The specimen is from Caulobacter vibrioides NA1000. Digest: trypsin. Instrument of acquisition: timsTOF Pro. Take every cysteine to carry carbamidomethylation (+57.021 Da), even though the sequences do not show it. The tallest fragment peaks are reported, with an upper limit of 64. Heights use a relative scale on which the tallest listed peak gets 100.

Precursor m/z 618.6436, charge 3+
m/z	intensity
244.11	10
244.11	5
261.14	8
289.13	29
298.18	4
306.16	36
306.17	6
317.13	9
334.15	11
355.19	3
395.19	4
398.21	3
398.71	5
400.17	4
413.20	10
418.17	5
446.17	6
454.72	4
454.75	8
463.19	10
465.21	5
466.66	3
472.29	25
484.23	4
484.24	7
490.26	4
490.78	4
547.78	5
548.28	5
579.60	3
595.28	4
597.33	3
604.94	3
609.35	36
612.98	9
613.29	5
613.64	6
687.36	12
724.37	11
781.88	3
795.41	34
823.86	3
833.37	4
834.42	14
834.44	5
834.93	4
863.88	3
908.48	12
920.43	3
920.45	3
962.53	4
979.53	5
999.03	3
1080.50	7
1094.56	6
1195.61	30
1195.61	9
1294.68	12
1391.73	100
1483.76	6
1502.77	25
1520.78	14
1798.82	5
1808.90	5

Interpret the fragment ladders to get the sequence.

The neutral mass is 1852.909 Da for the 3+ precursor at m/z 618.6436.

y series read C-terminus first; origin at water plus a proton (19.018):
y? 472.29: +453.27 = unidentified residues
y? 609.35: +137.06 = H
y? 724.37: +115.02 = D
y? 795.41: +71.04 = A
y? 908.48: +113.07 = L/I
y? 979.53: +71.05 = A
y? 1094.56: +115.03 = D
y? 1195.61: +101.05 = T
y? 1294.68: +99.07 = V
y? 1391.73: +97.05 = P
y? 1520.78: +129.05 = E
Subtract the last y ion from the whole peptide (MH+): 333.14 = a gap that fits F + W (order open)

b series, read from the N-terminus, starting from a proton (1.007):
b2 334.15: +333.14 = a gap that fits F + W (order open)
b3 463.19: +129.04 = E

Putting the steps together: [333.14]EPVTDALADH[453.27]. This is not a full sequence. L stands for leucine or isoleucine, which have the same mass.

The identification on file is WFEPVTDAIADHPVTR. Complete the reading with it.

The gap of 333.14 is WF, calculated 333.148.
The gap of 453.27 is PVTR, calculated 453.270.
The whole peptide comes to 1852.911 Da, against 1852.909 measured.

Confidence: secure, 99%
Fragment matches: 1391.73 y13; 306.16 a2; 609.35 y5; 795.41 y7; 1195.61 y11; 1502.77 y14-18; 472.29 y4; 1520.78 y14; 834.42 y15^2; 908.48 y8; 1294.68 y12; 687.36 y13-18^2; 334.15 b2; 724.37 y6; 463.19 b3; 413.20 int. PVTD; 612.98 precursor-17^3; 454.75 y8^2; 484.24 int. PVTDA; 1094.56 y10; 548.28 y10^2 iso1; 979.53 y9; 547.78 y10^2; 490.26 y9^2; 298.18 int. PVT; 398.21 y7^2